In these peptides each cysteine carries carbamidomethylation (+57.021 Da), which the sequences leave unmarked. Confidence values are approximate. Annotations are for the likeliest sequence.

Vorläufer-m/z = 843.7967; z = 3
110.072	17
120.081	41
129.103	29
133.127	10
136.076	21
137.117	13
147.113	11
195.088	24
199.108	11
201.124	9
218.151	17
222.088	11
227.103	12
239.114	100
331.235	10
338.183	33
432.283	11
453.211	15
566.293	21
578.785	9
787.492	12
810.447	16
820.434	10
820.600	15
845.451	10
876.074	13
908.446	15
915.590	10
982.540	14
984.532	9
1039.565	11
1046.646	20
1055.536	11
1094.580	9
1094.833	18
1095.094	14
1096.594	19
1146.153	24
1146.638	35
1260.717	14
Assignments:
m/z 147.113: y1
m/z 218.151: y2
m/z 331.235: y3
m/z 432.283: y4
m/z 787.492: y7
m/z 915.590: y8
m/z 1046.646: y9
m/z 1260.717: y11
m/z 982.540: y17²⁺
m/z 1096.594: y19²⁺
m/z 1146.153: y20²⁺
m/z 239.114: b2
m/z 338.183: b3
m/z 453.211: b4
m/z 566.293: b5
m/z 908.446: b8
m/z 1055.536: b9
m/z 578.785: b10²⁺
m/z 129.103: y1-H2O
m/z 201.124: y2-NH3
m/z 110.072: immonium H
m/z 120.081: immonium F
Proposed peptide: THVDILNDFTLDVMKELITLAK
Confidence: 0.99
Modified residues: none
Chemical formula: C114H189N27O35S
Monoisotopic mass: 2528.3560 Da
Bond coverage: 15 of 21
Protein match: Uridine 5'-monophosphate synthase (UMPS, P11172)
Position in protein: 282-303
Organism: Homo sapiens
Neutral mass: 2528.368 Da
Order not fixed by the main ion series: T1-H2, L6-D8, D12-V13, E16-I18

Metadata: The sample originates from Homo sapiens. Conditions of this sample: extract: whole proteome; method: triplex SILAC (light/medium/heavy), basic reversed-phase fractionation, Q Exactive; silac mix: light DMSO, medium lenalidomide 1 uM, heavy lenalidomide 10 uM; fraction: 10. enzyme=trypsin. Fragmentation was done with HCD.